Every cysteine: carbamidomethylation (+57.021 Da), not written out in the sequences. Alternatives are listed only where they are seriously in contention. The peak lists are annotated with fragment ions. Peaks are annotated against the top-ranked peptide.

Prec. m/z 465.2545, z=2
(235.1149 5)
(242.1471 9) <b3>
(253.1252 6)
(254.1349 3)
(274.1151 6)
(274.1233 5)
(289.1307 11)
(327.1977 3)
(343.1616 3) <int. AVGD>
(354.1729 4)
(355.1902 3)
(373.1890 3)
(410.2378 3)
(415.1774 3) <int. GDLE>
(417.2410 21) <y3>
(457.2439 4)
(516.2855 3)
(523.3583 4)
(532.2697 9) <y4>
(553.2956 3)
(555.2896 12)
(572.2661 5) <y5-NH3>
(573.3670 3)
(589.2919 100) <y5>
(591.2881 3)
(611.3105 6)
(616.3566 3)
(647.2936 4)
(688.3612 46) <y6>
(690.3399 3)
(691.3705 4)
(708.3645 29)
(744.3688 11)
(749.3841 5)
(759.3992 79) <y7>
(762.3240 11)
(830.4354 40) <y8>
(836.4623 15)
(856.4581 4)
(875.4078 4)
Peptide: VAAVGDLER
P(correct): 0.99
Monoisotopic mass: 928.4978 Da | Precursor error: -3.6 ppm | Observed mass: 928.494 Da | Residues whose order the peaks leave open: L7-R9

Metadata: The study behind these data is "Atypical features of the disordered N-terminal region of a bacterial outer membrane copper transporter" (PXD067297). Sample origin: Caulobacter vibrioides NA1000. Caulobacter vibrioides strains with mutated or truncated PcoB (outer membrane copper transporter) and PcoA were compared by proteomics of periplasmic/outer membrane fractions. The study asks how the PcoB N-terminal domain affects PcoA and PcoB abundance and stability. Recorded for this sample: strain: NA1000; medium: PYE. The peptides come from proteins digested with trypsin. The instrument used was timsTOF Pro.